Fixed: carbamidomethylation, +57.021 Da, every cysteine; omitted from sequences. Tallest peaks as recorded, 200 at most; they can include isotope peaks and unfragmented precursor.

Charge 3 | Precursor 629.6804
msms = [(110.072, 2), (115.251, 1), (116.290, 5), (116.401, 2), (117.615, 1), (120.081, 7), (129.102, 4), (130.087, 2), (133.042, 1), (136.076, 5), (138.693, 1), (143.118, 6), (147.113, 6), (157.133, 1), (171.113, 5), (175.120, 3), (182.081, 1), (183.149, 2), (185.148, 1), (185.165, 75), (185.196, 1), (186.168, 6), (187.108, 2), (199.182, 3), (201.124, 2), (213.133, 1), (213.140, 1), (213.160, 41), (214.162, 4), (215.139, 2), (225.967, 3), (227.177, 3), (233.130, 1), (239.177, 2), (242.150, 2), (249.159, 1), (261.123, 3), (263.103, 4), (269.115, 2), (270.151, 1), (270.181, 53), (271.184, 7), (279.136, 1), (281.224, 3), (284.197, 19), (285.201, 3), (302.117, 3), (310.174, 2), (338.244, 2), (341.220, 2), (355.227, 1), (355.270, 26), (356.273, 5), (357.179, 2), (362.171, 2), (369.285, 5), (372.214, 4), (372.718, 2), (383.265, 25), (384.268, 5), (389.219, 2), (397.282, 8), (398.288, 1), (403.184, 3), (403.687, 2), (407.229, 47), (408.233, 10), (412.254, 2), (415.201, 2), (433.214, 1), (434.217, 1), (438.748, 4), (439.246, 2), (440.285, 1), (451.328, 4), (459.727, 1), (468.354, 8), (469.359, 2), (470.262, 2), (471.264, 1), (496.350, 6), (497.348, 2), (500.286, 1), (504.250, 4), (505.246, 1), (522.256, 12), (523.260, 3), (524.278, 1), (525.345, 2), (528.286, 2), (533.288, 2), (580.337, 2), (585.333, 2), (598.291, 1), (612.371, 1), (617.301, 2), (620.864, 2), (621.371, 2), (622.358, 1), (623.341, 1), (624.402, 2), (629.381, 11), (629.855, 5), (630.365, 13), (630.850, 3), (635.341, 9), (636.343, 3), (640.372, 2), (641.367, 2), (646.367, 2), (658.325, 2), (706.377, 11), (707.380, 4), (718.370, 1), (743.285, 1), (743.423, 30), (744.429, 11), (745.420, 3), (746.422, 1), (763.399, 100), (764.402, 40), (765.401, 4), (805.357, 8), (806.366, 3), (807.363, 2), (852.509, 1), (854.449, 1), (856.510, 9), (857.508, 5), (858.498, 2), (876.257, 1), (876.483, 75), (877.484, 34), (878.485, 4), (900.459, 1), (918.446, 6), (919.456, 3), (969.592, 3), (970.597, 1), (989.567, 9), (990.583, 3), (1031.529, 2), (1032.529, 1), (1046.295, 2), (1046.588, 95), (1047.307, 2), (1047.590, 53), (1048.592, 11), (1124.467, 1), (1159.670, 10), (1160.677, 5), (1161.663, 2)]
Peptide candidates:
1) ITM(ox)AAPGM(ox)IILPIVMQR [0.90]
Cleavages seen: 13 of 16; Protein match: Sidoreflexin (SFXN2, A0A8D2ZY11); Residues the ladder does not order: I1-T2, P6-G7, M15-Q16
What each peak is:
m/z 743.423: y6
m/z 744.429: y6 13C
m/z 856.510: y7
m/z 805.357: b8
m/z 918.446: b9
m/z 857.508: y7 13C
m/z 372.214: y6++
m/z 504.250: b5
m/z 969.592: y8
m/z 175.120: y1
m/z 806.366: b8 13C
m/z 919.456: b9 13C
m/z 533.288: y4
m/z 362.171: b3
m/z 658.325: b7
m/z 415.201: b4-H2O
m/z 1031.529: b10
m/z 215.139: b2
m/z 646.367: y5
m/z 807.363: b8 13C2
m/z 372.718: y6++ 13C
m/z 970.597: y8 13C
m/z 854.449: b9-CH4SO
m/z 434.217: y3
m/z 433.214: b4
m/z 1032.529: b10 13C

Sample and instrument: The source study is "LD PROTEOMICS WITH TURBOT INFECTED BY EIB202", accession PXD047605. Sample species: Scophthalmus maximus. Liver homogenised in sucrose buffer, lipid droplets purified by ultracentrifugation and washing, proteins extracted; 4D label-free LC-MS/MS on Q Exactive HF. Conditions of this sample: material: liver lipid droplets; time: 48 hours post-injection; treatment: PBS injection (control). Proteins were digested with trypsin. Setup: Q Exactive HF, HCD.